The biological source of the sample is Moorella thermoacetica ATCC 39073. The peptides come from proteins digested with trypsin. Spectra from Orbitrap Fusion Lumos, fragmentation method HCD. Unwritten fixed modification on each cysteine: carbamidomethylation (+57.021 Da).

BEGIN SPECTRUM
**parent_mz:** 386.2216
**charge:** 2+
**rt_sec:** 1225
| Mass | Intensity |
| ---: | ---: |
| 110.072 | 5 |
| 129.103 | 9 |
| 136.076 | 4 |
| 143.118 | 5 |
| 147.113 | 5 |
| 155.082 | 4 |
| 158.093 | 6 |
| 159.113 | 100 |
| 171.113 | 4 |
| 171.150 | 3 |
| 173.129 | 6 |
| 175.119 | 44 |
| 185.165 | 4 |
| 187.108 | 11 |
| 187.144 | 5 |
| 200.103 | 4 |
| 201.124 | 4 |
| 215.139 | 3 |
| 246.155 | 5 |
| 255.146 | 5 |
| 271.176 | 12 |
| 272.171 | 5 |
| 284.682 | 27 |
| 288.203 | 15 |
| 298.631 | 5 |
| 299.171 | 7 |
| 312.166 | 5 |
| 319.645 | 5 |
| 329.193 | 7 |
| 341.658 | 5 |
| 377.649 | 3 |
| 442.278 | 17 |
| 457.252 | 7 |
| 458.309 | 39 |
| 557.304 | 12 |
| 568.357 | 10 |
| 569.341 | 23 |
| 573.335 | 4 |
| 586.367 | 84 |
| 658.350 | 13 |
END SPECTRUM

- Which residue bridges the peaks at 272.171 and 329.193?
  With a residue mass of 57.021, glycine (G) matches the gap of 57.022.

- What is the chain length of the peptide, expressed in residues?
  It contains 7 residues.

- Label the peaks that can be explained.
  [(175.119, "y1"), (272.171, "y2"), (329.193, "y3"), (442.278, "y4"), (557.304, "y5"), (658.350, "y6"), (215.139, "b2"), (158.093, "y1-NH3"), (255.146, "y2-NH3"), (312.166, "y3-NH3"), (187.144, "a2")]

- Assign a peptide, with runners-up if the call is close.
  * ITDIGPR - 0.99

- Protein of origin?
  Dissimilatory sulfite reductase beta subunit (Moth_1600, Q2RI33), residues 21 to 27; the same sequence is also encoded elsewhere (other genes: 1).

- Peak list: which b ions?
  b2.

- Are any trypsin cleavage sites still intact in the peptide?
  No site was missed.